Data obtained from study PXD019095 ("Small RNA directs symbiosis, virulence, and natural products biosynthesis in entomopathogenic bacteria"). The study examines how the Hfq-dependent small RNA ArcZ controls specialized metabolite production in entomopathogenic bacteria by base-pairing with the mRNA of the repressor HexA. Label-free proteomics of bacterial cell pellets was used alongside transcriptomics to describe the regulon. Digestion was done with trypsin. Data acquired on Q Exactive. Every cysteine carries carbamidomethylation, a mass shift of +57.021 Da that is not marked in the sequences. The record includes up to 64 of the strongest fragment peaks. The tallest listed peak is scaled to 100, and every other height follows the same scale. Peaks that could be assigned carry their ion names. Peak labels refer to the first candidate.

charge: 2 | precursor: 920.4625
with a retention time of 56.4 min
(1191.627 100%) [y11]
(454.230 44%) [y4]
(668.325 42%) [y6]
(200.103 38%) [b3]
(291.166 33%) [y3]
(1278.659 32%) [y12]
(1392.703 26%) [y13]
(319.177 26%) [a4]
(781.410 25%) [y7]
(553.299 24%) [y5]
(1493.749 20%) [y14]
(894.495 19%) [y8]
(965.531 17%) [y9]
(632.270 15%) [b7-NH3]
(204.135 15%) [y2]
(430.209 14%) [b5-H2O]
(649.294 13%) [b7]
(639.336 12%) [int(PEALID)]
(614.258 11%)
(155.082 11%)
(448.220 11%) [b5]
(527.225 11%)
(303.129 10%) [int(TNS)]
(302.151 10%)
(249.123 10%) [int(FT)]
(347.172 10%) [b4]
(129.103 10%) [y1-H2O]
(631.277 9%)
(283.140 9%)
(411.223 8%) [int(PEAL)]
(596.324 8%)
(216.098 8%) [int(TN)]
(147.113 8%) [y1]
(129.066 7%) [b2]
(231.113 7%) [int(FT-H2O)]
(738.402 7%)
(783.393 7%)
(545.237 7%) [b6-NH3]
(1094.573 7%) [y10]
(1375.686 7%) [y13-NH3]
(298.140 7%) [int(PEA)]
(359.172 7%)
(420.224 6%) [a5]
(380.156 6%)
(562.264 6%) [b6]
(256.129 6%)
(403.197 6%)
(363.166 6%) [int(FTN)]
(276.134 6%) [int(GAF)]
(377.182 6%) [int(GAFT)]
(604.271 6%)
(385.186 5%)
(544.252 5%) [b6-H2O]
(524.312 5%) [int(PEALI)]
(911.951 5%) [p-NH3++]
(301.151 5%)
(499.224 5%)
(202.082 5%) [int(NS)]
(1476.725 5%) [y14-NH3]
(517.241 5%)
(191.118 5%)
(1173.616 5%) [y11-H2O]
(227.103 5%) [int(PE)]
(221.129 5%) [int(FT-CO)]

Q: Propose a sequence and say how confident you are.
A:
1. AGAFTNSPEALIDVYSGK: 99%

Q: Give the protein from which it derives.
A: Alpha/beta fold hydrolase (GPY51_00745, A0A6L9JER7), residues 173 to 190.